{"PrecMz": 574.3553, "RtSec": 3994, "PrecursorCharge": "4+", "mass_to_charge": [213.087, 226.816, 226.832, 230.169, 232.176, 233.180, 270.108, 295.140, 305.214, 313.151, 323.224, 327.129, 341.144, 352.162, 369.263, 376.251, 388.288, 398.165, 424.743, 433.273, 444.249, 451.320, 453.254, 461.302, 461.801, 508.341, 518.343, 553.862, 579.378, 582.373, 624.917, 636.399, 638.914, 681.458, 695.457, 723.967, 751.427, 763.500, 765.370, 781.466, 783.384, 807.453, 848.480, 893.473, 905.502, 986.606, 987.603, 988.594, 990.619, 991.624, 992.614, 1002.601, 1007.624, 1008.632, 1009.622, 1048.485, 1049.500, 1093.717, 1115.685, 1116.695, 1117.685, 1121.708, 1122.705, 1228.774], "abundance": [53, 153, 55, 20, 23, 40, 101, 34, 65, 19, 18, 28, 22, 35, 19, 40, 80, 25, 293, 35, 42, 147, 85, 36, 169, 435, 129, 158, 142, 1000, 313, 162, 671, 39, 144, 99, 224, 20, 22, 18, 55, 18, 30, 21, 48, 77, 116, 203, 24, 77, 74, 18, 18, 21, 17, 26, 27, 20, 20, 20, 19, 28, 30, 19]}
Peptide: [TMTpro]-K[TMTpro]GQLAGLIGPN[Deamidated]GAGK[TMTpro]
Conf.: confident, 99%
Formula: C84[13C]21H179N21[15N]6O28; Theoretical neutral mass: 2293.3940 Da; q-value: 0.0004; Protein's organism: Bdellovibrio bacteriovorus; Neutral mass: 2293.392 Da; Residues the ladder does not order: G2-Q3
Annotated peaks: [(213.087, "internal PN[Deamidated]"), (270.108, "internal GPN[Deamidated]"), (305.214, "tag ion"), (327.129, "internal GPN[Deamidated]G"), (341.144, "internal PN[Deamidated]GA"), (369.263, "b1²⁺"), (398.165, "internal PN[Deamidated]GAG"), (424.743, "y6²⁺"), (451.320, "y1"), (453.254, "y7²⁺"), (461.801, "b3²⁺"), (508.341, "y2"), (518.343, "b4²⁺"), (553.862, "b5²⁺"), (579.378, "y3"), (582.373, "b6²⁺"), (636.399, "y4"), (638.914, "b7²⁺"), (695.457, "b8²⁺"), (723.967, "b9²⁺"), (751.427, "y5"), (848.480, "y6"), (905.502, "y7")]

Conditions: Cleavage enzyme: trypsin. The mass spectrometer was Orbitrap Fusion Lumos.